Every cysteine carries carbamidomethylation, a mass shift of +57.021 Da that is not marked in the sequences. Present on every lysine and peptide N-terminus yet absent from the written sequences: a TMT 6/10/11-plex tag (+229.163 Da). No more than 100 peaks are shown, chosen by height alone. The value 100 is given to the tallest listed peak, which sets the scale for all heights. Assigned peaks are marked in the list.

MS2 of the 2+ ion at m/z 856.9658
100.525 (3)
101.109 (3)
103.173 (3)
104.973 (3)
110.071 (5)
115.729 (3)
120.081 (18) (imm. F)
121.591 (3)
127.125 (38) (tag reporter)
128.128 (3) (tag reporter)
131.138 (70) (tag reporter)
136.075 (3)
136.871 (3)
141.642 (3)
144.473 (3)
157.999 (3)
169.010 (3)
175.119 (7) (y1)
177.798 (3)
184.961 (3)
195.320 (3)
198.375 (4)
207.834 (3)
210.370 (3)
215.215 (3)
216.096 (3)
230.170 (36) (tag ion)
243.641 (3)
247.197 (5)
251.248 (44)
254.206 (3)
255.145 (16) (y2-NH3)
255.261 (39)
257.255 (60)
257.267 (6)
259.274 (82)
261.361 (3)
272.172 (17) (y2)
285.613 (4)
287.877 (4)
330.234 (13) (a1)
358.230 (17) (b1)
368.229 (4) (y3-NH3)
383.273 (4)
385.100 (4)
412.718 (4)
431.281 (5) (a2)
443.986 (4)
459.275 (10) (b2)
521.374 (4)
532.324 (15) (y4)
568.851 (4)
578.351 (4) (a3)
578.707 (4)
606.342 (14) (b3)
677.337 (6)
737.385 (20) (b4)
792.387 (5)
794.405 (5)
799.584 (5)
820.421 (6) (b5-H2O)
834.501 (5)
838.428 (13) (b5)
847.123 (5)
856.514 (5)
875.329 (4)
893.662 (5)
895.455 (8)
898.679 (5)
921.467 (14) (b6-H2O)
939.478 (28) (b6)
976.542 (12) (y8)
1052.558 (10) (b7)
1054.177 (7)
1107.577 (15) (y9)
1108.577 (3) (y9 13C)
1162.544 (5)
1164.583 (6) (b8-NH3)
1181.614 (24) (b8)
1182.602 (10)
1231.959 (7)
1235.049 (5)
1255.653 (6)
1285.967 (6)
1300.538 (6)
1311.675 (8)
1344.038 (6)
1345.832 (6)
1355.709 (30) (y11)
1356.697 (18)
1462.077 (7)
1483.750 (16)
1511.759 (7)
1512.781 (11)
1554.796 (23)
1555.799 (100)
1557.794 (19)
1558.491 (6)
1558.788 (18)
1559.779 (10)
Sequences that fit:
1) QTFMTTIEFLPR (99%)
Mods: only the fixed ones
Elemental formula: C76[13C]4H126N17[15N]O21S
Calculated monoisotopic mass: 1711.9170 Da
Precursor error: +0.0 ppm
Matched intensity: 40%
Bond coverage: 10 of 11
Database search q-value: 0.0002
Residues the ladder does not order: F9-L10

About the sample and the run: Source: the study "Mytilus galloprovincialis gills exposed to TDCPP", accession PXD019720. Sample species: Mytilus galloprovincialis. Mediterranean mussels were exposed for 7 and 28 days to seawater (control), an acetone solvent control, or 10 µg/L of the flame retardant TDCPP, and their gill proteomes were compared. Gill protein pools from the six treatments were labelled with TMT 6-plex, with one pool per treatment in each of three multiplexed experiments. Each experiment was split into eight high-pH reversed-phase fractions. The sample: run type: fraction series; material: gills; mixed conditions: control, solvent control (acetone) and TDCPP 10 µg/L at 7 and 28 days; extract: high pH reversed-phase peptide fraction; fraction: fraction 7. Peptides were generated by digestion with trypsin. For these measurements the instrument was LTQ Orbitrap Elite.